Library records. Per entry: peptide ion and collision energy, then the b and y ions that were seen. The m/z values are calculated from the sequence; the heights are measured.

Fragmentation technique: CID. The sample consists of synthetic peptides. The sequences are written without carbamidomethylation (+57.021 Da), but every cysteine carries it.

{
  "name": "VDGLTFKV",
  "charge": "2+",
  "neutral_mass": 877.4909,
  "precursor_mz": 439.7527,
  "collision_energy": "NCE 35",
  "peak_mz": [215.103, 246.181, 272.124, 381.213, 385.208, 390.219, 393.250, 486.256, 494.297, 607.381, 633.324, 664.403, 761.419, 779.430],
  "rel": [41, 11, 12, 23, 21, 5, 23, 4, 92, 6, 14, 100, 38, 30],
  "annotation": ["b2+", "y2+", "b3+", "b7++", "b4+", "y7++", "y3+", "b5+", "y4+", "y5+", "b6+", "y6+", "b7+", "y7+"]
}

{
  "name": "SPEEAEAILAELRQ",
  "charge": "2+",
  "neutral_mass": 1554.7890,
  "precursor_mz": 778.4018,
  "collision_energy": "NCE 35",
  "peak_mz": [303.178, 314.135, 416.262, 443.177, 514.214, 545.304, 616.341, 643.257, 686.359, 705.367, 714.294, 729.425, 734.886, 827.378, 842.509, 913.547, 940.462, 1011.499, 1042.589, 1113.626, 1140.542, 1242.669, 1253.626, 1371.711, 1409.727],
  "rel": [5, 1, 12, 4, 5, 20, 32, 7, 1, 100, 15, 33, 2, 22, 16, 13, 22, 14, 11, 8, 10, 3, 7, 1, 4],
  "annotation": ["y2+", "b3+", "y3+", "b4+", "b5+", "y4+", "y5+", "b6+", "y12++", "b13++", "b7+", "y6+", "y13++", "b8+", "y7+", "y8+", "b9+", "b10+", "y9+", "y10+", "b11+", "y11+", "b12+", "y12+", "b13+"]
}

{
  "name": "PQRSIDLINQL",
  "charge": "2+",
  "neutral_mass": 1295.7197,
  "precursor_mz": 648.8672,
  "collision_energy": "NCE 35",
  "peak_mz": [226.119, 260.160, 349.185, 374.203, 382.220, 405.727, 462.269, 469.252, 487.287, 519.291, 582.336, 583.320, 600.372, 697.363, 715.398, 810.447, 915.515, 923.531, 1037.574, 1071.616, 1165.632],
  "rel": [7, 6, 2, 19, 6, 4, 7, 7, 6, 11, 15, 55, 11, 35, 3, 33, 2, 100, 27, 4, 1],
  "annotation": ["b2+", "y2+", "b6++", "y3+", "b3+", "b7++", "b8++", "b4+", "y4+", "b9++", "b5+", "b10++", "y5+", "b6+", "y6+", "b7+", "y8+", "b8+", "b9+", "y9+", "b10+"]
}

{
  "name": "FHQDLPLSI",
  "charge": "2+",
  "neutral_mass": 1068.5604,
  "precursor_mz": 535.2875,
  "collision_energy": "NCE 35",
  "peak_mz": [219.134, 285.135, 332.218, 369.682, 413.193, 426.224, 429.271, 461.753, 469.740, 528.220, 542.355, 641.304, 738.357, 785.440, 851.441, 938.473],
  "rel": [25, 2, 2, 3, 15, 6, 89, 12, 100, 1, 2, 94, 3, 1, 55, 15],
  "annotation": ["y2+", "b2+", "y3+", "b6++", "b3+", "b7++", "y4+", "y8++", "b8++", "b4+", "y5+", "b5+", "b6+", "y7+", "b7+", "b8+"]
}

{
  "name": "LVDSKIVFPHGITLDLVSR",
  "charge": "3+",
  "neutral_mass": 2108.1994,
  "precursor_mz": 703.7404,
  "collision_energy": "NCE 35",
  "peak_mz": [213.160, 262.151, 295.169, 328.187, 361.219, 415.219, 458.777, 474.303, 487.287, 500.297, 543.314, 555.817, 568.827, 589.330, 597.338, 604.343, 653.880, 656.398, 677.878, 727.412, 755.466, 760.945, 783.954, 803.462, 818.459, 848.001, 875.001, 891.517, 902.535, 916.546, 924.535, 949.031, 968.051, 973.568, 998.565, 999.587, 1110.627, 1136.646, 1207.679, 1354.748, 1453.816],
  "rel": [4, 5, 1, 5, 2, 6, 1, 32, 2, 3, 14, 35, 25, 19, 29, 33, 21, 17, 21, 26, 21, 6, 66, 49, 19, 21, 6, 30, 26, 16, 12, 100, 4, 64, 4, 8, 6, 2, 12, 3, 2],
  "annotation": ["b2+", "y2+", "y5++", "b3+", "y3+", "b4+", "y8++", "y4+", "y9++", "b9++", "b5+", "y10++", "b10++", "y5+", "b11++", "y11++", "b12++", "b6+", "y12++", "y13++", "b7+", "b14++", "y14++", "y7+", "b15++", "y15++", "b16++", "y16++", "b8+", "y8+", "b17++", "y17++", "b18++", "y9+", "y18++", "b9+", "y10+", "b10+", "y11+", "y12+", "y13+"]
}

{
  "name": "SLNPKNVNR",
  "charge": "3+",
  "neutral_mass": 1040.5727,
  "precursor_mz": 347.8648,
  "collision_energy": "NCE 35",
  "peak_mz": [201.123, 270.661, 289.162, 315.688, 327.682, 364.214, 421.236, 477.778, 502.273],
  "rel": [13, 1, 2, 2, 2, 15, 100, 3, 2],
  "annotation": ["b2+", "b5++", "y2+", "y5++", "b6++", "y6++", "y7++", "y8++", "y4+"]
}

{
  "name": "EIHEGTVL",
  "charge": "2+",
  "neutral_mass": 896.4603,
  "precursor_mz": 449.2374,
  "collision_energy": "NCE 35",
  "peak_mz": [132.102, 231.170, 243.134, 380.193, 383.690, 384.716, 518.282, 655.341, 667.305, 766.373],
  "rel": [38, 18, 4, 7, 33, 4, 4, 13, 16, 100],
  "annotation": ["y1+", "y2+", "b2+", "b3+", "b7++", "y7++", "y5+", "y6+", "b6+", "b7+"]
}

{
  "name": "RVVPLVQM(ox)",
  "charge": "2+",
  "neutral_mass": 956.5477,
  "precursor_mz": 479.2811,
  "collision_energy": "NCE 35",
  "peak_mz": [166.053, 256.177, 294.112, 332.729, 355.245, 393.180, 396.758, 565.382, 603.317, 664.450, 702.385, 792.509],
  "rel": [14, 1, 32, 2, 100, 12, 3, 17, 93, 65, 1, 38],
  "annotation": ["y1+", "b2+", "y2+", "b6++", "b3+", "y3+", "b7++", "b5+", "y5+", "b6+", "y6+", "b7+"]
}

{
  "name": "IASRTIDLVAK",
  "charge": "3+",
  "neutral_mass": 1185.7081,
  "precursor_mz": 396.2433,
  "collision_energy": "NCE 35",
  "peak_mz": [185.128, 317.218, 321.700, 379.214, 430.302, 435.756, 501.801, 529.309, 537.319, 545.329],
  "rel": [6, 1, 2, 2, 3, 1, 99, 6, 100, 5],
  "annotation": ["b2+", "y3+", "b6++", "b7++", "y4+", "b8++", "y9++", "b5+", "y10++", "y5+"]
}

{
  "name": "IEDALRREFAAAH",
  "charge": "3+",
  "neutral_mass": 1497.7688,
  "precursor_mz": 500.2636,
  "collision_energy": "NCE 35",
  "peak_mz": [156.077, 227.114, 243.134, 358.161, 369.188, 401.204, 427.746, 429.198, 479.254, 492.267, 516.257, 565.801, 571.315, 601.320, 628.828, 636.838, 645.299, 672.357, 693.350, 698.383],
  "rel": [14, 2, 5, 4, 2, 3, 4, 1, 3, 5, 3, 2, 18, 4, 23, 24, 2, 100, 8, 1],
  "annotation": ["y1+", "y2+", "b2+", "b3+", "y4+", "y7++", "b7++", "b4+", "y8++", "b8++", "y5+", "b9++", "y10++", "b10++", "y11++", "b11++", "y6+", "b12++", "y12++", "b6+"]
}

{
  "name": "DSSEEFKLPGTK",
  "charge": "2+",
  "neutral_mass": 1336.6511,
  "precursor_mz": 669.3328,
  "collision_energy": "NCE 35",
  "peak_mz": [248.160, 305.182, 402.235, 419.141, 460.266, 515.319, 524.787, 548.183, 568.303, 611.819, 643.414, 695.252, 790.482, 823.347, 919.525, 936.431, 1033.484, 1048.567, 1090.505, 1135.599, 1191.553],
  "rel": [4, 5, 95, 3, 4, 45, 11, 12, 49, 100, 29, 14, 54, 11, 43, 78, 4, 10, 3, 5, 8],
  "annotation": ["y2+", "y3+", "y4+", "b4+", "y8++", "y5+", "y9++", "b5+", "y10++", "y11++", "y6+", "b6+", "y7+", "b7+", "y8+", "b8+", "b9+", "y9+", "b10+", "y10+", "b11+"]
}

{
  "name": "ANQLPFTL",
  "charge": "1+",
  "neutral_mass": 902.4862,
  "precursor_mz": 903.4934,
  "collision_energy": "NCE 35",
  "peak_mz": [314.146, 427.230, 477.271, 524.283, 590.355, 671.351, 718.413, 772.399],
  "rel": [4, 12, 100, 1, 12, 10, 6, 35],
  "annotation": ["b3+", "b4+", "y4+", "b5+", "y5+", "b6+", "y6+", "b7+"]
}

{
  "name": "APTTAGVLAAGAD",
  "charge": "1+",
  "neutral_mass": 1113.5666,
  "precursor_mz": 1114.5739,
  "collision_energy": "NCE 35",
  "peak_mz": [442.230, 499.251, 517.262, 598.320, 673.352, 711.404, 744.389, 782.441, 845.436, 853.478, 910.499, 946.484, 981.536, 1043.537],
  "rel": [2, 4, 2, 16, 5, 35, 5, 57, 4, 73, 48, 3, 100, 2],
  "annotation": ["b5+", "b6+", "y6+", "b7+", "y8+", "b8+", "y9+", "b9+", "y10+", "b10+", "b11+", "y11+", "b12+", "y12+"]
}

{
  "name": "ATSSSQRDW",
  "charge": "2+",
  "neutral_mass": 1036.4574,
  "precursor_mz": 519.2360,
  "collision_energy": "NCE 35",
  "peak_mz": [173.092, 205.097, 320.124, 346.162, 347.156, 417.191, 433.194, 434.188, 476.225, 483.717, 562.247, 604.284, 691.316, 718.348, 778.348, 833.375, 865.380],
  "rel": [21, 18, 18, 5, 8, 8, 58, 21, 29, 26, 5, 37, 53, 24, 37, 39, 100],
  "annotation": ["b2+", "y1+", "y2+", "y5++", "b4+", "b8++", "y7++", "b5+", "y3+", "y8++", "b6+", "y4+", "y5+", "b7+", "y6+", "b8+", "y7+"]
}